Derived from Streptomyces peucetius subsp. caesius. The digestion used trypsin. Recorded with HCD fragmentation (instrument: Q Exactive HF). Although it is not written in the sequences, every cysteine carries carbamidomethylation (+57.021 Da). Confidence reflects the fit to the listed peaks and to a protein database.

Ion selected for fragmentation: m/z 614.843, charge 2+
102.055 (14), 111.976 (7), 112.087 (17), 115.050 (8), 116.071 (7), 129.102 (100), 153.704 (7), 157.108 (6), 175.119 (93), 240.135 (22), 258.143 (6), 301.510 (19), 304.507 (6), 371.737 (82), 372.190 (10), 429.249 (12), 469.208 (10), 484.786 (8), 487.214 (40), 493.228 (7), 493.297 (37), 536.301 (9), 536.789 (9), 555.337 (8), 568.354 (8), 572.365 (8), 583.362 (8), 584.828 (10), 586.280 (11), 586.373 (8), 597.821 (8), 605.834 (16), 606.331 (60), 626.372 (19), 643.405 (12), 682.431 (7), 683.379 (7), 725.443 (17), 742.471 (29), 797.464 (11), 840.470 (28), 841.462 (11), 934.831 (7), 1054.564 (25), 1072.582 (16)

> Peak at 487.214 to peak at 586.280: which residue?
Spacing 99.066 -> valine (V), residue mass 99.068.

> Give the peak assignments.
175.119 = y1, 572.365 = y4, 643.405 = y5, 742.471 = y6, 371.737 = y6²⁺, 429.249 = y7²⁺, 493.297 = y8²⁺, 115.050 = b2, 372.190 = b4, 487.214 = b5, 586.280 = b6, 1054.564 = b10, 157.108 = y1-H2O, 555.337 = y4-NH3, 626.372 = y5-NH3, 725.443 = y6-NH3, 840.470 = y7-NH3, 484.786 = y8-NH3²⁺, 469.208 = b5-H2O, 605.834 = p-H2O²⁺, 606.331 = p-NH3²⁺, 240.135 = int. EK-H2O, 258.143 = int. EK, 102.055 = immonium E, 112.087 = immonium R-NH3

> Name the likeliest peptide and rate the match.
GGEKDVAQIRR
Confidence: 0.99
Also possible: -

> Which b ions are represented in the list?
b2, b4, b5, b6 and b10.